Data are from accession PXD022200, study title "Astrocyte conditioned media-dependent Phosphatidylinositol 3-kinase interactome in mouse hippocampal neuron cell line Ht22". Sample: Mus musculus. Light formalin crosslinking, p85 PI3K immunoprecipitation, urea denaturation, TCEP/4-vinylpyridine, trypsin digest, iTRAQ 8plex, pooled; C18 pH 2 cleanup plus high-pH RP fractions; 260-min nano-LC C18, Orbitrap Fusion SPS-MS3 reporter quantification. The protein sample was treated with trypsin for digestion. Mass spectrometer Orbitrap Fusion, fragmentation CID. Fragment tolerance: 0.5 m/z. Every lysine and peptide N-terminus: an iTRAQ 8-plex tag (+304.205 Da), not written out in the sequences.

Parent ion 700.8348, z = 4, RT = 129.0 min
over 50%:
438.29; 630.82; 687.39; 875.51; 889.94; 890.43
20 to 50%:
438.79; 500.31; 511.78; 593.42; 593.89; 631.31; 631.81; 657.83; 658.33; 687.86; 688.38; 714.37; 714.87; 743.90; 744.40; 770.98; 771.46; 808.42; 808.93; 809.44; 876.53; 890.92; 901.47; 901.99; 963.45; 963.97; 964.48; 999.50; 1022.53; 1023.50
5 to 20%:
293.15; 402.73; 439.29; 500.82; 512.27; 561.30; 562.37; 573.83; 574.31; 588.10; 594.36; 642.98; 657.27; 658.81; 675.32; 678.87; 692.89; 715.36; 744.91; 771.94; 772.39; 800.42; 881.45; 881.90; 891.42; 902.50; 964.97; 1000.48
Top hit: EQQNAFYEILNM(ox)PNLNEEQR
P(correct): 0.99
Modified residues: oxidation on M12 | Mass error: -12.1 ppm | Matched intensity: 38% | Bonds covered: 10 of 19 | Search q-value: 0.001 | Source protein: Immunoglobulin G-binding protein A (spa, P38507) | Location: 161-180 | Order not fixed by the main ion series: E1-A5, P13-L15, E17-R20
Ions assigned:
500.31 y8^2
561.30 y4
573.83 y9^2
630.82 y10^2
657.27 y5-H2O
675.32 y5
687.39 y11^2
743.90 y12^2
770.98 b10^2
808.42 y13^2
875.51 b5
876.53 b5 13C
889.94 y14^2
901.47 b12^2
963.45 y15^2
999.50 y8
1000.48 y8 13C
1022.53 b6
1023.50 b6 13C